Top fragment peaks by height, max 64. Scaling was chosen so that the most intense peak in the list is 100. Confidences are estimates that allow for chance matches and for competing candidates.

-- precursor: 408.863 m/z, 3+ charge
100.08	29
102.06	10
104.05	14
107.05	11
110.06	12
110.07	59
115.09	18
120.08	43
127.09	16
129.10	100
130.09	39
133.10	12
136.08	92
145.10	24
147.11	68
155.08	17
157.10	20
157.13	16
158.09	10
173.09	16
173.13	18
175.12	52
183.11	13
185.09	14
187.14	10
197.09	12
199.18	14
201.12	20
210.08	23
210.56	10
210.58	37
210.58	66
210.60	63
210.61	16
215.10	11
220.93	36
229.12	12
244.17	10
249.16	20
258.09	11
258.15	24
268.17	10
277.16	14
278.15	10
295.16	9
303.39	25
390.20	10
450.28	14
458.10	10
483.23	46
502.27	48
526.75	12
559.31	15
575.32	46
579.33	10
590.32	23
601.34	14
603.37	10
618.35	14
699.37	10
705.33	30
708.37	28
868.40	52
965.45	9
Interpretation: ATSPC[Carbamidomethyl]EEFKR - 99%
Share of listed intensity explained: 22%; Bonds covered: 7 of 9; Observed mass: 1223.567 Da; Order taken from the database: A1-T2, F8-K9
Identified fragments:
102.06,imm(E)
120.08,imm(F)
145.10,a2
155.08,b2-H2O
158.09,y1-NH3
173.09,b2
175.12,y1
450.28,y3
483.23,y7++
526.75,y8++
579.33,y4
708.37,y5
868.40,y6
965.45,y7

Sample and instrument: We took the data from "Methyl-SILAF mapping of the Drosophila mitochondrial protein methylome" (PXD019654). The sample was sourced from Drosophila melanogaster. Cleavage enzyme: trypsin. Precursor fragmentation: HCD.